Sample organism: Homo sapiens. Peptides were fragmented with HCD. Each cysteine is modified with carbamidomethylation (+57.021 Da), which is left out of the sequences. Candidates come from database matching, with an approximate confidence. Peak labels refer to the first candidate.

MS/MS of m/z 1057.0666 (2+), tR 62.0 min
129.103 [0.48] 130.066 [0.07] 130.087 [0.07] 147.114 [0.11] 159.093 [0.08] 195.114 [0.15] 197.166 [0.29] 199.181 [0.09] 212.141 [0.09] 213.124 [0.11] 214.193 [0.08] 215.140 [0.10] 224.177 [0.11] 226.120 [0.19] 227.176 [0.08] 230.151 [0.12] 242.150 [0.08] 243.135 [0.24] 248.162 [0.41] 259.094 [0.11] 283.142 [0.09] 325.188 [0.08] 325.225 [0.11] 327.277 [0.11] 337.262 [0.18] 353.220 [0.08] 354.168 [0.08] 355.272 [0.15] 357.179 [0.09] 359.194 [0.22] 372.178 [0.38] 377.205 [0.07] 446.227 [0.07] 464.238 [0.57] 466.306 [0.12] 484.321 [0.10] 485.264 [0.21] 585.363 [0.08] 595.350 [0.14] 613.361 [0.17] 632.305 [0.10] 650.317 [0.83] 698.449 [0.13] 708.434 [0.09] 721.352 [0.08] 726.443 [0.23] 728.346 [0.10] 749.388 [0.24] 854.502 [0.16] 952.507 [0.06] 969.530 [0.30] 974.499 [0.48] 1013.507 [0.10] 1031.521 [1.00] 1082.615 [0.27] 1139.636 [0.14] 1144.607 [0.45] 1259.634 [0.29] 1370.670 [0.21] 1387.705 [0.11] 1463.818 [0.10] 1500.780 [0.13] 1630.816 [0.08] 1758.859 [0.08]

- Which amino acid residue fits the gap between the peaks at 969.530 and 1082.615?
  The interval measures 113.085 and matches leucine or isoleucine (L/I), residue mass 113.084.

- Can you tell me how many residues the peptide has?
  18 amino acid residues.

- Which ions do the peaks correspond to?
  y1 (147.114); y2 (248.162); y3 (377.205); y4 (464.238); y5 (650.317); y6 (749.388); y8 (974.499); y9 (1031.521); y10 (1144.607); y11 (1259.634); y12 (1387.705); y13 (1500.780); y15 (1758.859); b3 (355.272); b4 (484.321); b5 (613.361); b6 (726.443); b7 (854.502); b8 (969.530); b9 (1082.615); b10 (1139.636); b13 (1463.818); y1-H2O (129.103); y1-NH3 (130.087); y2-H2O (230.151); y3-H2O (359.194); y4-H2O (446.227); y5-H2O (632.305); y9-H2O (1013.507); y12-NH3 (1370.670); b2-H2O (224.177); b3-H2O (337.262); b4-H2O (466.306); b5-H2O (595.350); b6-H2O (708.434); b8-NH3 (952.507); a2 (214.193); a3 (327.277); a5 (585.363); a6 (698.449); internal II-CO (199.181); internal IE-CO (215.140); internal PQ (226.120); internal II (227.176); internal LQ (242.150); internal IE (243.135); internal EE (259.094); internal GPQ (283.142); internal PQV (325.188); internal IEE-H2O (354.168); internal LQD (357.179); internal IEE (372.178); internal IIEE (485.264); immonium W (159.093)

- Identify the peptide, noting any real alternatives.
  KIIEELQDLGPQVWSETK
Chance of being right: 99%

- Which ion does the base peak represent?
  That peak, m/z 1031.521, is y9: the last 9 residues (GPQVWSETK), charge 1+.

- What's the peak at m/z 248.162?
  m/z 248.162 is assigned as y2, that is, the last 2 residues (TK), charge 1+.

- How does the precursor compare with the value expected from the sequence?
  The theoretical value, m/z 1057.0624, yields a relative error of +4.0 ppm.